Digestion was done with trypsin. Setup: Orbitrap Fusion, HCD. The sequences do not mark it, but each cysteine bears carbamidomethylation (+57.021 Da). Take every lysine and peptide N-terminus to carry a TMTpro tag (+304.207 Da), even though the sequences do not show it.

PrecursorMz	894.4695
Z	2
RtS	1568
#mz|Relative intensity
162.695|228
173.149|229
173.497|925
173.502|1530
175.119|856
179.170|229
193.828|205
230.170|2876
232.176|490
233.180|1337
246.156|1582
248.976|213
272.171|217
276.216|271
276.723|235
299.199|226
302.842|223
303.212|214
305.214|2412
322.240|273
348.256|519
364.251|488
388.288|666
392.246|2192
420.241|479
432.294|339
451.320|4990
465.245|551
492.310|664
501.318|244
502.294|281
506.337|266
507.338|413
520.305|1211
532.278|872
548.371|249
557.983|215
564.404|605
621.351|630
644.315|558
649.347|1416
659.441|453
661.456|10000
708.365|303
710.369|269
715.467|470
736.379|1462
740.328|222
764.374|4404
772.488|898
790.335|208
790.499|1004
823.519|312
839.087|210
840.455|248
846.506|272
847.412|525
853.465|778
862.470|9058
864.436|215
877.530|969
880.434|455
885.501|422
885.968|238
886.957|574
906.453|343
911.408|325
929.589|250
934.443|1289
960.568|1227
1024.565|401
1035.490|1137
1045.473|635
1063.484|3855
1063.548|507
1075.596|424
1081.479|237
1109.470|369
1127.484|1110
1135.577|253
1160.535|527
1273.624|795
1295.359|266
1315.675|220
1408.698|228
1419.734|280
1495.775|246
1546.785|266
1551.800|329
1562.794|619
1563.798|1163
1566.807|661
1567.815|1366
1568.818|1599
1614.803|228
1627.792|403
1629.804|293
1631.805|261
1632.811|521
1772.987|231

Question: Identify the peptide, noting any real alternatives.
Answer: SQEDM[+15.9949]SEPLK
Confidence: 99%
Competing matches: none found

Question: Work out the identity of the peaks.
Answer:
661.46  y3
862.47  p-CH4SO++
451.32  y1
764.37  b4
1063.48  b7-CH4SO
305.21  intact tag
392.25  b1
736.38  a4
649.35  b3
934.44  b6-CH4SO
960.57  y6-CH4SO
520.31  b2
1127.48  b7
790.50  y4
877.53  y5
772.49  y4-H2O
1273.62  b9-CH4SO
492.31  a2
621.35  a3
564.40  y2
1160.54  b8-CH4SO
847.41  b5-CH4SO
364.25  a1
1075.60  y7-CH4SO
1024.57  y6
1109.47  b7-H2O
911.41  b5
502.29  b2-H2O

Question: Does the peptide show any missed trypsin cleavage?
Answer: No missed sites.